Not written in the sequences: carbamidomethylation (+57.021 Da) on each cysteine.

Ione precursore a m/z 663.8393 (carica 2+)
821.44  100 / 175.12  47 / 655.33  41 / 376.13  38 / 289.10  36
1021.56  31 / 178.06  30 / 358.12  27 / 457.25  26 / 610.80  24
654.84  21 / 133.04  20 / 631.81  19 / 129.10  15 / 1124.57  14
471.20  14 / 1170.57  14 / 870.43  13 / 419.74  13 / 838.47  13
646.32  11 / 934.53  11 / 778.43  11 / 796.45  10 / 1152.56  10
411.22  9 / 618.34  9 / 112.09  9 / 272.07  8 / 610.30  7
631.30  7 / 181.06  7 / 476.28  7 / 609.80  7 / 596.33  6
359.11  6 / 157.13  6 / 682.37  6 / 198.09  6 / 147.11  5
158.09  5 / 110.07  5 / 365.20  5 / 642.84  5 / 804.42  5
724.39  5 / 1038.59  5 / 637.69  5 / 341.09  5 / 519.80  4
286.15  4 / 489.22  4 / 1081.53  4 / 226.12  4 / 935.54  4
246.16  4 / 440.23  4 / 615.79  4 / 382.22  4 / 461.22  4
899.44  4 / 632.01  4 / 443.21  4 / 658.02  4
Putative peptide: CQSLPQRPNAR
Confidence: 0.99
PTMs: only the fixed ones
Molecular formula: C53H91N21O17S
Theoretical neutral mass: 1325.6623 Da
Protein match: Laminin subunit beta-3 (LAMB3, Q13751)
Residues: 173-183
Taxon: Homo sapiens
Residues the ladder does not order: C1-Q2, P5-R7, P8-N9
Annotated peaks: 175.12: y1 | 246.16: y2 | 457.25: y4 | 838.47: y7 | 419.74: y7++ | 476.28: y8++ | 1038.59: y9 | 519.80: y9++ | 289.10: b2 | 376.13: b3 | 489.22: b4 | 870.43: b7 | 1081.53: b9 | 1152.56: b10 | 158.09: y1-NH3 | 440.23: y4-NH3 | 596.33: y5-NH3 | 724.39: y6-NH3 | 821.44: y7-NH3 | 411.22: y7-NH3++ | 934.53: y8-NH3 | 1021.56: y9-NH3 | 272.07: b2-NH3 | 358.12: b3-H2O | 359.11: b3-NH3 | 471.20: b4-H2O | 133.04: a1 | 461.22: a4 | 1124.57: a10 | 654.84: precursor-H2O++ | 655.33: precursor-NH3++ | 226.12: PQ internal | 382.22: PQR internal | 112.09: Imm-R-NH3

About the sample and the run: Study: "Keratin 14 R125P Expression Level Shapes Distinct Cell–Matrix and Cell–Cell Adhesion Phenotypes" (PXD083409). The sample originates from Homo sapiens. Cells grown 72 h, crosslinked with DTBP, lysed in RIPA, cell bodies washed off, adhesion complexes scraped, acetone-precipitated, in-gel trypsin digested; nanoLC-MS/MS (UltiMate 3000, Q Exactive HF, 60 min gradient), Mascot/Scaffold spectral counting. The protease used was trypsin. Data acquired on Q Exactive HF.